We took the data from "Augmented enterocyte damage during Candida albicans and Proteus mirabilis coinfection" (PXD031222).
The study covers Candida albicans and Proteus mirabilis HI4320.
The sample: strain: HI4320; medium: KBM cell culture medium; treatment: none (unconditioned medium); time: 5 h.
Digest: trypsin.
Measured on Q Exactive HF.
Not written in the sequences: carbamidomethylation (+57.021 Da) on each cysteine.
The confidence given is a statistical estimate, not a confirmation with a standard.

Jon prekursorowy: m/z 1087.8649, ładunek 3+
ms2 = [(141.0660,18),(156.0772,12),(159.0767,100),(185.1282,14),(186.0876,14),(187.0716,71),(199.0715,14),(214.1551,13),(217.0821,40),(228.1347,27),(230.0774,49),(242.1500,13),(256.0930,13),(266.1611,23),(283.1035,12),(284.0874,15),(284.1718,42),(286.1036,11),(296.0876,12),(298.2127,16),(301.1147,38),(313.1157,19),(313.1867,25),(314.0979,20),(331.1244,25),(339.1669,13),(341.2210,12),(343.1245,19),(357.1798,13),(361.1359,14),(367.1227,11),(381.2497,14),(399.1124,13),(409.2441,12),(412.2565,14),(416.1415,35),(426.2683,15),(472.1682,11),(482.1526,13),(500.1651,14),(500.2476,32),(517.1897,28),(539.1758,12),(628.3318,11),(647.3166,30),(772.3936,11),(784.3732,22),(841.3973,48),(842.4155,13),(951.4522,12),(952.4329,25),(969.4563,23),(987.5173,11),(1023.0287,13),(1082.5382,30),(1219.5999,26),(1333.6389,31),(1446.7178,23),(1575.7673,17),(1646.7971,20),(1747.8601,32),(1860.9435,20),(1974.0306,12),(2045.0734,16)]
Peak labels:
| m/z | ion |
|---|---|
| 159.08 | a2 |
| 185.13 | int IA |
| 186.09 | int AN |
| 187.07 | b2 |
| 199.07 | int DT-H2O |
| 214.16 | int QI-CO |
| 217.08 | int DT |
| 228.13 | int VQ |
| 230.08 | int ND |
| 242.15 | int QI |
| 266.16 | y2-H2O |
| 283.10 | b3-H2O |
| 284.09 | b3-NH3 |
| 284.17 | y2 |
| 298.21 | int IAL |
| 301.11 | b3 |
| 313.12 | int NDT-H2O |
| 313.19 | int QIA |
| 331.12 | int NDT |
| 339.17 | int EVQ-H2O |
| 341.22 | int VQI |
| 357.18 | int EVQ |
| 361.14 | int DTGS |
| 399.11 | b4-NH3 |
| 412.26 | int VQIA |
| 416.14 | b4 |
| 426.27 | int QIAL |
| 500.17 | b5-NH3 |
| 500.25 | y4 |
| 517.19 | b5 |
| 647.32 | y5 |
| 784.37 | y6 |
| 841.40 | y7 |
| 951.45 | y8-H2O |
| 952.43 | y8-NH3 |
| 969.46 | y8 |
| 987.52 | y17²⁺ |
| 1023.03 | y18²⁺ |
| 1082.54 | y9 |
| 1219.60 | y10 |
| 1333.64 | y11 |
| 1446.72 | y12 |
| 1575.77 | y13 |
| 1646.80 | y14 |
| 1747.86 | y15 |
| 1860.94 | y16 |
| 1974.03 | y17 |
| 2045.07 | y18 |
Candidates: {"DANDTGSSEVQIALLTAEINHLQGHFSEHK": "99%"}
Mods: none | Molecular formula: C139H217N41O50 | Theoretical neutral mass: 3260.5698 Da | Mass error: +0.9 ppm | Backbone bonds with an ion: 20 of 29 | Measured neutral mass: 3260.573 Da